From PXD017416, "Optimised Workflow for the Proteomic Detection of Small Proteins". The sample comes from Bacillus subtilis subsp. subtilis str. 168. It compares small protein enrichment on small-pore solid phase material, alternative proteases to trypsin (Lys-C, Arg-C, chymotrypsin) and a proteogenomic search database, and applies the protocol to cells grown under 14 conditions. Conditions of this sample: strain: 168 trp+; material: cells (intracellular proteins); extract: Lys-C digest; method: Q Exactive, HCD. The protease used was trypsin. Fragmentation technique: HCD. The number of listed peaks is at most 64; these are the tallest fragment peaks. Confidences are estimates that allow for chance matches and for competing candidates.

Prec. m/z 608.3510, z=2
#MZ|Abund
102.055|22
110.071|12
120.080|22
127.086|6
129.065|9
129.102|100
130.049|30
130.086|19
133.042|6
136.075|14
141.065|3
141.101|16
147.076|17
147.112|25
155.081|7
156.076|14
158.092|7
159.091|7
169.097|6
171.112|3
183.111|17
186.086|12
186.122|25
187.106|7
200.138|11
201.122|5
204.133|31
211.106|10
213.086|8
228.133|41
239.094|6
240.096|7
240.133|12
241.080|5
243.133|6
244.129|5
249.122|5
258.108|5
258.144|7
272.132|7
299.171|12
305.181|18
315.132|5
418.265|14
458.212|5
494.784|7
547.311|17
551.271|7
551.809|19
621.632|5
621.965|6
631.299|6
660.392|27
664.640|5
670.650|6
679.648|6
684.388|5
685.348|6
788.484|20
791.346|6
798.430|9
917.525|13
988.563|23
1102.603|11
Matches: {"INAEKIELTGK": "very strong, 99%"}
Mods: none; Formula: C53H94N14O18; Precursor mass error: +0.3 ppm; Explained intensity: 63%; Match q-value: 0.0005; Organism: Bacillus subtilis; Peptide ends: one end was not made by the enzyme
Peak identities: imm. E 102.055, y1-H2O 129.102, y1-NH3 130.086, y1 147.112, internal NA-CO 158.092, internal NA 186.086, y2-H2O 186.122, y2-NH3 187.106, a2 200.138, y2 204.133, b2-NH3 211.106, b2 228.133, internal EK-H2O 240.133, internal IE 243.133, internal EK 258.144, b3 299.171, y3 305.181, y4 418.265, y9 2+ 494.784, y5 547.311, y10 2+ 551.809, y6 660.392, y7 788.484, b7 798.430, y8 917.525, y9 988.563, y10 1102.603